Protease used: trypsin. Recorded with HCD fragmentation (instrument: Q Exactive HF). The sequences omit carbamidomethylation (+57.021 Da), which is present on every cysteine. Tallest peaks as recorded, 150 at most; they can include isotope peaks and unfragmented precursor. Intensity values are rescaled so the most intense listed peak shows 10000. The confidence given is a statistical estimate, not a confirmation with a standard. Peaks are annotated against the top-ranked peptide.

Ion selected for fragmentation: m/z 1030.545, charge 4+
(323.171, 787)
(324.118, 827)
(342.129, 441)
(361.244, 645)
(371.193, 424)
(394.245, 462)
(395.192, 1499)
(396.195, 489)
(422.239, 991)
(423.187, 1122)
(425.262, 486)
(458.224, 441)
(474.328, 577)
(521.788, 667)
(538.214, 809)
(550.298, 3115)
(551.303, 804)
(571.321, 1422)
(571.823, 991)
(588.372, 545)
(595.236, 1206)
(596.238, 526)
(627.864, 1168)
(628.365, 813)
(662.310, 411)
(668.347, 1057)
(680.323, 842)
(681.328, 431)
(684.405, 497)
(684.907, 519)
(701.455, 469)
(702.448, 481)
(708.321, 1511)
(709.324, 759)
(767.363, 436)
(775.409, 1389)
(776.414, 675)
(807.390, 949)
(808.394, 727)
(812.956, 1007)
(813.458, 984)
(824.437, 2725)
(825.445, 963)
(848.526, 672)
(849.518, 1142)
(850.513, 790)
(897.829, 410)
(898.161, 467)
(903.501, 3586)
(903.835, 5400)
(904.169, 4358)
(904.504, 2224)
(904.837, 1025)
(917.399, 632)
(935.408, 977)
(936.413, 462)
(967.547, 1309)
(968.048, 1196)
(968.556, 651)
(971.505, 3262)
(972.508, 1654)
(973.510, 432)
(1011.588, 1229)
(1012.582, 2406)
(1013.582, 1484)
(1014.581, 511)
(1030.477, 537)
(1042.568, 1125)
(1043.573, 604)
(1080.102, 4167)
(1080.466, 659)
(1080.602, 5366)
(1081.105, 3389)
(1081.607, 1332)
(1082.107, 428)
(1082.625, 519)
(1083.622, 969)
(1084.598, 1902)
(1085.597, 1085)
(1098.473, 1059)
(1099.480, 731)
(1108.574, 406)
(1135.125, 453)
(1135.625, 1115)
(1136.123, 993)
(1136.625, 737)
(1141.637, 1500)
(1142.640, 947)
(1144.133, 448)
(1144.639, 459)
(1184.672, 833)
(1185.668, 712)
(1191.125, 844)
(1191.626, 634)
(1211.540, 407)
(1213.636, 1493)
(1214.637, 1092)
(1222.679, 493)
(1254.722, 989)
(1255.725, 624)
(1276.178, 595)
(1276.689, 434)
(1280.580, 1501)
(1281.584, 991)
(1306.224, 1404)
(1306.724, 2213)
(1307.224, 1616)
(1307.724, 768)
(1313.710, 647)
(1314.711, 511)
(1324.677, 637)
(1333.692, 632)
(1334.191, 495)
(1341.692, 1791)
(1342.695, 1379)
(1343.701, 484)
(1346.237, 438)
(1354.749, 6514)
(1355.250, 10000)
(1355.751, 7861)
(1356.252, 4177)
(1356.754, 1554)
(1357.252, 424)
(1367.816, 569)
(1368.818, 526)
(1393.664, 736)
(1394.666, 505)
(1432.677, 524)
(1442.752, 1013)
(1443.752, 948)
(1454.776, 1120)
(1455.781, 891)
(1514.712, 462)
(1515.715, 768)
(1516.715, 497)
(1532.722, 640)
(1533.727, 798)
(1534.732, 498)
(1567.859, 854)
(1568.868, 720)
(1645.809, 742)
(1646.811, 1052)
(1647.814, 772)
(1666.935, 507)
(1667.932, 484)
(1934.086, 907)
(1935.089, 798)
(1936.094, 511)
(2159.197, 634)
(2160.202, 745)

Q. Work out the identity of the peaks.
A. 425.262 [y3 +HIR]; 668.347 [y5 +NE]; 824.437 [y7 +GV]; 971.505 [y8 +F]; 1084.598 [y9 +I]; 1213.636 [y10 +E]; 1341.692 [y11 +Q]; 1454.776 [y12 +L]; 1567.859 [y13 +L]; 1666.935 [y14 +V]; 1934.086 [y17 +PGI]; 967.547 [y17++]; 2159.197 [y20 +PGA]; 1080.102 [y20++]; 1144.133 [y21++ +Q]; 1306.224 [y25++]; 1354.749 [y26++ +P]; 903.501 [y26+++]; 458.224 [b5]; 935.408 [b10]; 1098.473 [b11 +Y]; 1135.125 [y21-H2O++]; 1135.625 [y21-NH3++]; 1346.237 [y26-NH3++]; 917.399 [b10-H2O]; 1080.466 [b11-H2O]; 1280.580 [b13-H2O]; 1393.664 [b14-H2O]; 323.171 [int PPAG]; 371.193 [int LQE]; 422.239 [int PPAGV]; 550.298 [int PPAGVQ]; 551.303 [int PPAGVQ isotope]; 825.445 [y7 isotope]; 903.835 [y26+++ isotope]; 904.169 [y26+++ 2nd isotope]; 904.504 [y26+++ 3rd isotope]; 936.413 [b10 isotope]; 968.048 [y17++ isotope]; 968.556 [y17++ 2nd isotope]; 972.508 [y8 isotope]; 973.510 [y8 2nd isotope]; 1080.602 [y20++ isotope]; 1081.105 [y20++ 2nd isotope]; 1081.607 [y20++ 3rd isotope]; 1085.597 [y9 isotope]; 1099.480 [b11 isotope]; 1136.123 [y21-NH3++ isotope]; 1136.625 [y21-NH3++ 2nd isotope]; 1144.639 [y21++ isotope]; 1214.637 [y10 isotope]; 1281.584 [b13-H2O isotope]; 1306.724 [y25++ isotope]; 1307.224 [y25++ 2nd isotope]; 1307.724 [y25++ 3rd isotope]; 1342.695 [y11 isotope]; 1343.701 [y11 2nd isotope]; 1355.250 [y26++ isotope]; 1355.751 [y26++ 2nd isotope]; 1356.252 [y26++ 3rd isotope]; 1394.666 [b14-H2O isotope]; 1455.781 [y12 isotope]; 1568.868 [y13 isotope]; 1667.932 [y14 isotope]; 1935.089 [y17 isotope]; 1936.094 [y17 2nd isotope]; 2160.202 [y20 isotope]

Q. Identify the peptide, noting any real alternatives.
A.
1) VDTAAGSFDAYLSLPPAGVQPGAPGIVLLQEIFGVNEHIR 0.99

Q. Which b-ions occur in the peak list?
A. b5, b10 and b11.

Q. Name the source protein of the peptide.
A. Dienelactone hydrolase family protein (H16_B0175, Q0K4U8), residues 12 to 51.

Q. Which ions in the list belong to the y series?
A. y3, y5, y7, y8, y9, y10, y11, y12, y13, y14, y17, y20, y21, y25 and y26.